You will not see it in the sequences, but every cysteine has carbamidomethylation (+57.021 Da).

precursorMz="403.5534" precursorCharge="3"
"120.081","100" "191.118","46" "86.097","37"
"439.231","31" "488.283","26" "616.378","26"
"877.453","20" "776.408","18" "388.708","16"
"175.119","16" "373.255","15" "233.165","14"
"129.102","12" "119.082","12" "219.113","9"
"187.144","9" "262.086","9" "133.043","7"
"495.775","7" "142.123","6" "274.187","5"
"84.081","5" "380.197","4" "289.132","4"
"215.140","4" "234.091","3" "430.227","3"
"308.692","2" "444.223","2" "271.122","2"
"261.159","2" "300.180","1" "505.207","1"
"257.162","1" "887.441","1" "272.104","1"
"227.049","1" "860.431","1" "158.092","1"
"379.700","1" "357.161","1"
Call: AFITCKDVVR
Certainty: firm
Formula: C53H89N15O15S; Theoretical neutral mass: 1207.6383 Da; Intensity explained: 92%; Bond coverage: 8 of 9; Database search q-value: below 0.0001; Protein's organism: Dreissena polymorpha; Precursor neutral mass: 1207.638 Da
What each peak is:
imm K-NH3: 84.081
imm L/I: 86.097
imm F: 120.081
imm C(cam): 133.043
y1-NH3+: 158.092
y1+: 175.119
int. IT-CO: 187.144
a2+: 191.118
int. IT: 215.140
b2+: 219.113
int. FI-CO: 233.165
int. TC-CO: 234.091
y2-NH3+: 257.162
int. FI: 261.159
int. TC: 262.086
y2+: 274.187
int. CK: 289.132
y5-NH3++: 300.180
y5++: 308.692
y3+: 373.255
y6-H2O++: 379.700
y6-NH3++: 380.197
y6++: 388.708
y7-H2O++: 430.227
y7++: 439.231
y4+: 488.283
y8++: 495.775
int. TCKD: 505.207
y5+: 616.378
y6+: 776.408
y7-NH3+: 860.431
y7+: 877.453

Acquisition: Sample species: Dreissena polymorpha. Digested with trypsin. What were the spectra measured on? Q Exactive.